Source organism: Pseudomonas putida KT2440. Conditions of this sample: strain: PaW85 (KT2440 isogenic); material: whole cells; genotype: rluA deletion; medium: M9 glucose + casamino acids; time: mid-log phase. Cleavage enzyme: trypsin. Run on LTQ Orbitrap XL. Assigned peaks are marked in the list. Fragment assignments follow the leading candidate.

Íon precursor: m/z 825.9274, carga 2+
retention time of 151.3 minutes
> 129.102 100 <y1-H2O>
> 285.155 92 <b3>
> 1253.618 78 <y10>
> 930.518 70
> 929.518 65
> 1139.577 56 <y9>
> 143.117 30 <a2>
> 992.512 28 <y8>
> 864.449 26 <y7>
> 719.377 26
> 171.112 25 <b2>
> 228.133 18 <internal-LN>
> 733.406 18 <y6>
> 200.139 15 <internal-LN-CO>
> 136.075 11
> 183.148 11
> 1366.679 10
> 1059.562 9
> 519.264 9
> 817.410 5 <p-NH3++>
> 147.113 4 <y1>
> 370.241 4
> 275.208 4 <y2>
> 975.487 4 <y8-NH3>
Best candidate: GLNLNFQMSEELKK 99%
Formula: C72H119N19O23S
Calculated mass: 1649.8447 Da
Mass error: -2.7 ppm
Bonds covered: 9 of 13
Protein's organism: Pseudomonas putida
Measured neutral mass: 1649.840 Da